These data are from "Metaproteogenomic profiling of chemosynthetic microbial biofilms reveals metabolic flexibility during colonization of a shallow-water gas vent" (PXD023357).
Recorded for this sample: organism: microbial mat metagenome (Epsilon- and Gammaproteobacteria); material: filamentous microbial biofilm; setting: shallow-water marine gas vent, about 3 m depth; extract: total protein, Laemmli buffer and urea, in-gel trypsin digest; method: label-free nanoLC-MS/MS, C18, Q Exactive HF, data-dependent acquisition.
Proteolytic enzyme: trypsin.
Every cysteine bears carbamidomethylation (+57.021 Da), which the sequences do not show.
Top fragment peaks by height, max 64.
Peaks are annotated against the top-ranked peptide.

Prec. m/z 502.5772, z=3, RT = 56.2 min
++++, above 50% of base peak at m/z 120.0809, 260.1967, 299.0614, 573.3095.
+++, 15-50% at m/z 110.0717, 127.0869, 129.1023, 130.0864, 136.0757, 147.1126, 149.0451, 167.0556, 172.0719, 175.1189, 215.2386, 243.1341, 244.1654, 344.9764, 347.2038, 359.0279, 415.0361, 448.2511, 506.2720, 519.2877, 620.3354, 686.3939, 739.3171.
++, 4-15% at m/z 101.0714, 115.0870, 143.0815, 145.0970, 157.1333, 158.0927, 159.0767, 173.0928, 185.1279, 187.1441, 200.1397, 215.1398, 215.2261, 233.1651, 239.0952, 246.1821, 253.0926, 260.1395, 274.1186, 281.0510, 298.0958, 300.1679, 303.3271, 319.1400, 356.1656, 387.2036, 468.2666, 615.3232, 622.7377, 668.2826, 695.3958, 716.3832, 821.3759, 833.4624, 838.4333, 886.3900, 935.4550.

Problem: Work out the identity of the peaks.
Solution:
110.0717: immonium H
115.0870: a2+
120.0809: immonium F
143.0815: b2+
158.0927: y1-NH3+
175.1189: y1+
347.2038: y3+
448.2511: y4+
519.2877: y5+
620.3354: y6+
668.2826: b6+
739.3171: b7+
838.4333: y8+
886.3900: b8+
935.4550: y9-H2O+

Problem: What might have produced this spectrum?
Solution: AALCHDAFTATATR
Reliability: 99%

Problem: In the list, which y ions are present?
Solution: y1, y3, y4, y5, y6 and y8.